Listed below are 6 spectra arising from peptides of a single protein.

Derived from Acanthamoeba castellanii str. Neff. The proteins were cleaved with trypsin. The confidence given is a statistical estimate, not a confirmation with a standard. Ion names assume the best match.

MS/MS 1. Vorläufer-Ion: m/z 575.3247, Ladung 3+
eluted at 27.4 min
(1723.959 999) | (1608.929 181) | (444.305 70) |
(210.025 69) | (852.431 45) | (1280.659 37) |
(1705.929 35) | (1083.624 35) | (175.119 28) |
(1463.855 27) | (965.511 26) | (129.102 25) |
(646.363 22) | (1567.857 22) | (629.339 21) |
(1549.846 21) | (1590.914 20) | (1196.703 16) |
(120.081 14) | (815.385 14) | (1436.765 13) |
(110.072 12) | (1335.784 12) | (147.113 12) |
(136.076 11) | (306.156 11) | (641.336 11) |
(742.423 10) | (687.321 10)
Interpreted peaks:
m/z 175.119: y1 +R
m/z 444.305: y3 +IR
m/z 646.363: y5 +SD
m/z 1083.624: y9
m/z 1196.703: y10 +L
m/z 1608.929: y13 +QQR
m/z 641.336: b5
m/z 852.431: b7 +PN
m/z 965.511: b8 +L
m/z 1280.659: b11 +LSD
m/z 1549.846: b13 +IR
m/z 629.339: y5-17
m/z 742.423: y6-17
m/z 1335.784: y11-17
m/z 1463.855: y12-17
m/z 1590.914: y13-18
m/z 1723.959: precursor
Best match: DQQRLPNLLSDIRR (confidence 99%)

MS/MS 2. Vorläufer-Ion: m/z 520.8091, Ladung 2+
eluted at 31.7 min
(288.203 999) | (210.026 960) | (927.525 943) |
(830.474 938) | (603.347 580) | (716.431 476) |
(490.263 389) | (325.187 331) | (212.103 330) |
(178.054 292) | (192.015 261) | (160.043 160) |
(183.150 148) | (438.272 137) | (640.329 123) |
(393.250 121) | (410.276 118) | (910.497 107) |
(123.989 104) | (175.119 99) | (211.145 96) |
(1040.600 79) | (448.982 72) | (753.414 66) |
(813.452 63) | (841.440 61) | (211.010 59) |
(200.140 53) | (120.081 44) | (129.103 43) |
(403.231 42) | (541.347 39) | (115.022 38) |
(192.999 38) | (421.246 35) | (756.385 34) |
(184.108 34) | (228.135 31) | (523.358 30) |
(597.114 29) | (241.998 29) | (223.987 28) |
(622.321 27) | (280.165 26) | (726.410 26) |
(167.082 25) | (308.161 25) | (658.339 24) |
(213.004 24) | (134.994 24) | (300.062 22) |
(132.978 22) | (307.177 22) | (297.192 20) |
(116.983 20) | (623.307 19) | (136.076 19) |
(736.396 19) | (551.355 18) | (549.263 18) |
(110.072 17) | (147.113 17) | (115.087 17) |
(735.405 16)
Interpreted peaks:
m/z 175.119: y1 +R
m/z 288.203: y2 +I
m/z 403.231: y3 +D
m/z 490.263: y4 +S
m/z 603.347: y5 +L
m/z 716.431: y6 +L
m/z 830.474: y7 +N
m/z 927.525: y8 +P
m/z 211.145: b2 +LP
m/z 325.187: b3 +N
m/z 438.272: b4 +L
m/z 551.355: b5 +L
m/z 753.414: b7 +SD
m/z 813.452: y7-17
m/z 910.497: y8-17
m/z 307.177: b3-18
m/z 308.161: b3-17
m/z 421.246: b4-17
m/z 735.405: b7-18
m/z 736.396: b7-17
m/z 183.150: a2
m/z 297.192: a3
m/z 410.276: a4
m/z 523.358: a5
m/z 184.108: int. PN-28
m/z 200.140: int. NL-28
m/z 212.103: int. PN
m/z 228.135: int. NL
m/z 640.329: int. PNLLSD
Best match: LPNLLSDIR (confidence 99%)

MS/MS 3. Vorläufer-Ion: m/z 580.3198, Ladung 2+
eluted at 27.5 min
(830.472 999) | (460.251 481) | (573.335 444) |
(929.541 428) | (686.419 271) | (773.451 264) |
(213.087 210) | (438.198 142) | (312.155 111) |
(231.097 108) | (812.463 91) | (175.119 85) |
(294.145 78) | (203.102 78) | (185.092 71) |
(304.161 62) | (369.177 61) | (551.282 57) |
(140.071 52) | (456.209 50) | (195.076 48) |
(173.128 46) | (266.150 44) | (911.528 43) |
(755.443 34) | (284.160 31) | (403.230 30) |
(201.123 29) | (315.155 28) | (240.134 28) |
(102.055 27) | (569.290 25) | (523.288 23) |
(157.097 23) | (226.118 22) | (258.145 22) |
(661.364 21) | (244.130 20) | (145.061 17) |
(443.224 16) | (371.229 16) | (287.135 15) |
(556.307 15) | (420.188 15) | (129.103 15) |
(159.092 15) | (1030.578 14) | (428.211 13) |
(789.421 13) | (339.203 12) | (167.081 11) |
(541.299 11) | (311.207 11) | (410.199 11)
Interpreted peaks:
m/z 175.119: y1 +R
m/z 304.161: y2 +E
m/z 403.230: y3 +V
m/z 460.251: y4 +G
m/z 573.335: y5 +L
m/z 686.419: y6 +L
m/z 773.451: y7 +S
m/z 830.472: y8 +G
m/z 929.541: y9 +V
m/z 231.097: b2 +ET
m/z 287.135: y2-17
m/z 443.224: y4-17
m/z 556.307: y5-17
m/z 755.443: y7-18
m/z 812.463: y8-18
m/z 911.528: y9-18
m/z 213.087: b2-18
m/z 312.155: b3-18
m/z 369.177: b4-18
m/z 456.209: b5-18
m/z 569.290: b6-18
m/z 102.055: a1
m/z 203.102: a2
m/z 129.103: int. VG-28
m/z 145.061: int. GS
m/z 157.097: int. VG
m/z 173.128: int. TV-28
m/z 201.123: int. TV
m/z 226.118: int. VGS-18
m/z 240.134: int. TVG-18
m/z 244.130: int. VGS
m/z 258.145: int. TVG
m/z 371.229: int. GSLL
Best match: ETVGSLLGVER (confidence 99%)

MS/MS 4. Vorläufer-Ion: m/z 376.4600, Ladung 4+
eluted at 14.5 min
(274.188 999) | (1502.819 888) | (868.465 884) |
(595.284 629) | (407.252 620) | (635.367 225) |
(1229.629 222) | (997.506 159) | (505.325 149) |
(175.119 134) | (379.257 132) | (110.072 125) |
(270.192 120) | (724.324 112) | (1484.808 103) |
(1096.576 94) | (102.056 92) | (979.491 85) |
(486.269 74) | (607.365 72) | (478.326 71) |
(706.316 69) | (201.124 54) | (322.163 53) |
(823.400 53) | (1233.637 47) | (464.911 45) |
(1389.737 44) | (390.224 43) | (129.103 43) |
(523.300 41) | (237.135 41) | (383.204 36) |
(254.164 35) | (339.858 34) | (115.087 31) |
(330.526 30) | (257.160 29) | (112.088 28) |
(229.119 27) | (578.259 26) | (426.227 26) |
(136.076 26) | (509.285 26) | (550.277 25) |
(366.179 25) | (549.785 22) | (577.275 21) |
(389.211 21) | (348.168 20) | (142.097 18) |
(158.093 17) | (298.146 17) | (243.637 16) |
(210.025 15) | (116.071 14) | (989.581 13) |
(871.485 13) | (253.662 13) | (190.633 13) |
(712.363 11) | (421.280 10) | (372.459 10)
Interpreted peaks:
m/z 175.119: y1 +R
m/z 274.188: y2 +V
m/z 389.211: y3 +D
m/z 486.269: y4 +P
m/z 243.637: y4^2
m/z 868.465: y7 +PRE
m/z 997.506: y8 +E
m/z 1096.576: y9 +V
m/z 1233.637: y10 +H
m/z 1389.737: y11 +R
m/z 270.192: b2 +LR
m/z 407.252: b3 +H
m/z 253.662: b4^2 +V
m/z 635.367: b5 +E
m/z 509.285: b8^2 +PRE
m/z 339.858: b8^3
m/z 1229.629: b10 +PD
m/z 158.093: y1-17
m/z 257.160: y2-17
m/z 426.227: y7-17^2
m/z 979.491: y8-18
m/z 390.224: b3-17
m/z 871.485: b7-17
m/z 379.257: a3
m/z 607.365: a5
m/z 1502.819: precursor
m/z 201.124: int. VE-28
m/z 229.119: int. VE
m/z 237.135: int. HV
m/z 348.168: int. HVE-18
m/z 366.179: int. HVE
m/z 383.204: int. EPR
m/z 595.284: int. PREPD
m/z 102.056: imm E
m/z 110.072: imm H
m/z 112.088: imm R-17
Best match: LRHVEPREPDVR (confidence 99%)

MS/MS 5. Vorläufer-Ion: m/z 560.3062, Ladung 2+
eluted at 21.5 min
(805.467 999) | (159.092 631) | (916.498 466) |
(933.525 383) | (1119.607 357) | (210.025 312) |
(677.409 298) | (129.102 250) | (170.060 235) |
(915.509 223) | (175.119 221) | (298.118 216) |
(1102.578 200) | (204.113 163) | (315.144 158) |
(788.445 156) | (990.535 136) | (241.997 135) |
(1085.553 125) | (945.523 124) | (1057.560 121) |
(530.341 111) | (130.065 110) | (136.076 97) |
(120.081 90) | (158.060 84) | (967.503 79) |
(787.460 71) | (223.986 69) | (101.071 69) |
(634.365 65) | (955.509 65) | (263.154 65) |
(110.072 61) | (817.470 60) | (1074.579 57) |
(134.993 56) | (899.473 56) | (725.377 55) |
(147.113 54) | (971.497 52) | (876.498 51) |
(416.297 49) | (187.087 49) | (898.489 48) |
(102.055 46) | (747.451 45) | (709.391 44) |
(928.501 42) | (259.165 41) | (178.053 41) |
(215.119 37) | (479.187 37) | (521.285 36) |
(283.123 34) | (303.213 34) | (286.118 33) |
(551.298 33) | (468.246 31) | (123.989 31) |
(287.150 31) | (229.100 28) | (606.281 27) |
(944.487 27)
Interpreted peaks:
m/z 175.119: y1 +R
m/z 303.213: y2 +K
m/z 416.297: y3 +L
m/z 530.341: y4 +N
m/z 677.409: y5 +F
m/z 805.467: y6 +Q
m/z 933.525: y7 +Q
m/z 315.144: b2 +WQ
m/z 788.445: y6-17
m/z 916.498: y7-17
m/z 298.118: b2-17
m/z 287.150: a2
m/z 551.298: precursor-18^2
m/z 1119.607: precursor
m/z 101.071: imm Q
m/z 120.081: imm F
m/z 159.092: imm W
Best match: WQQFNLKR (confidence 99%)

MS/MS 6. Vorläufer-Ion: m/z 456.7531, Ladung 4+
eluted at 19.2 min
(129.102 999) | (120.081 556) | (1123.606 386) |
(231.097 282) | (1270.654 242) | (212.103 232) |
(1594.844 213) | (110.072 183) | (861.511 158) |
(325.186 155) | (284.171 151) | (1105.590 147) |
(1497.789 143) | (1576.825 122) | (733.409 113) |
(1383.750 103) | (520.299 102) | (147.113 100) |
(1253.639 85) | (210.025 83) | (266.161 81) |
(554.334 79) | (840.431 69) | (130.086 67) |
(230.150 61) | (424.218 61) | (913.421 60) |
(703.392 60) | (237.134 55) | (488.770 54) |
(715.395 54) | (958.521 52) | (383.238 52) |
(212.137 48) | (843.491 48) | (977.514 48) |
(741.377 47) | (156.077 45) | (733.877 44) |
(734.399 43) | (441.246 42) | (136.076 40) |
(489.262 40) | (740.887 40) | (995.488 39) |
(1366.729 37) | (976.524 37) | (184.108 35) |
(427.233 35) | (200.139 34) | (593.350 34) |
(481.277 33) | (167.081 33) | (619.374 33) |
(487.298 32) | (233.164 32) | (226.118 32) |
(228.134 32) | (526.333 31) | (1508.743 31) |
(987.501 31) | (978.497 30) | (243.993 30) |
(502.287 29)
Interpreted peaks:
m/z 147.113: y1 +K
m/z 284.171: y2 +H
m/z 383.238: y3 +V
m/z 520.299: y4 +H
m/z 619.374: y5 +V
m/z 733.409: y6 +N
m/z 861.511: y7 +K
m/z 976.524: y8 +D
m/z 488.770: y8^2
m/z 1123.606: y9 +F
m/z 1270.654: y10 +F
m/z 1383.750: y11 +L
m/z 1497.789: y12 +N
m/z 1594.844: y13 +P
m/z 230.150: b2 +TK
m/z 441.246: b4 +PN
m/z 554.334: b5 +L
m/z 129.102: y1-18
m/z 130.086: y1-17
m/z 266.161: y2-18
m/z 502.287: y4-18
m/z 958.521: y8-18
m/z 1105.590: y9-18
m/z 1253.639: y10-17
m/z 1366.729: y11-17
m/z 740.887: y12-17^2
m/z 1576.825: y13-18
m/z 212.137: b2-18
m/z 424.218: b4-17
m/z 526.333: a5
m/z 184.108: int. PN-28
m/z 200.139: int. NL-28
m/z 212.103: int. PN
m/z 228.134: int. NL
m/z 237.134: int. VH
m/z 325.186: int. PNL
m/z 110.072: imm H
m/z 120.081: imm F
Best match: TKPNLFFDKNVHVHK (confidence 99%)

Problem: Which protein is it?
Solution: WH2 motif domain containing protein (ACA1_127630, L8GE17).

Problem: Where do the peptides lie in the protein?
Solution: ETVGSLLGVER (27-37), LRHVEPREPDVR (117-128), WQQFNLKR (140-147), DQQRLPNLLSDIRR (192-205), LPNLLSDIR (196-204), TKPNLFFDKNVHVHK (263-277).

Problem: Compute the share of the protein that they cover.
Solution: The peptides cover 60 of the 335 residues, i.e. 18%.